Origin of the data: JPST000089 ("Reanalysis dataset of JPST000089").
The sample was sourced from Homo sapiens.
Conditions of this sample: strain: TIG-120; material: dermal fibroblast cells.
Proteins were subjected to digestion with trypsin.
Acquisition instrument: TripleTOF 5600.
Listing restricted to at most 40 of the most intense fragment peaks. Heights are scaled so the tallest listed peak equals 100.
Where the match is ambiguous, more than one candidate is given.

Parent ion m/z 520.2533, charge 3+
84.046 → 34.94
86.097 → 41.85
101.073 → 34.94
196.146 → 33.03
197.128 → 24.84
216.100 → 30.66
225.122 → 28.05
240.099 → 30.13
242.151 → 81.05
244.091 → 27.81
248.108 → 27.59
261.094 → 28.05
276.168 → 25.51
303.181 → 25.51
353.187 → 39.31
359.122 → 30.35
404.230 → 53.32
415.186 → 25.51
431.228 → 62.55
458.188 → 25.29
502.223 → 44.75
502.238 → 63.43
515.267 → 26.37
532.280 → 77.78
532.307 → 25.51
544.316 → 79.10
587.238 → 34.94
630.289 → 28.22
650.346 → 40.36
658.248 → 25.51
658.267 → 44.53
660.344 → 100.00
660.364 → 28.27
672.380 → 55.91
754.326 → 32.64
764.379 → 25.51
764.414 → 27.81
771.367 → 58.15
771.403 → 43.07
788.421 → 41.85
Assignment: NEDVEALQQQQTR
Confidence in the match: 99%
Monoisotopic mass: 1557.7383 Da
Precursor mass error: -0.2 ppm
Explained intensity: 39%
Protein: RILP-like protein 1 (RILPL1, Q5EBL4)
Protein positions: 188-200
Species: Homo sapiens
Precursor neutral mass: 1557.738 Da
Stretches of unproven order: N1-E2, L7-Q8, T12-R13
Interpreted peaks: 86.097 (imm(L/I)) | 216.100 (a2) | 244.091 (b2) | 276.168 (y2) | 359.122 (b3) | 404.230 (y3) | 415.186 (int. DVEA) | 458.188 (b4) | 515.267 (y4-NH3) | 532.280 (y4) | 587.238 (b5) | 658.267 (b6) | 660.344 (y5) | 754.326 (b7-NH3) | 771.367 (y6-NH3)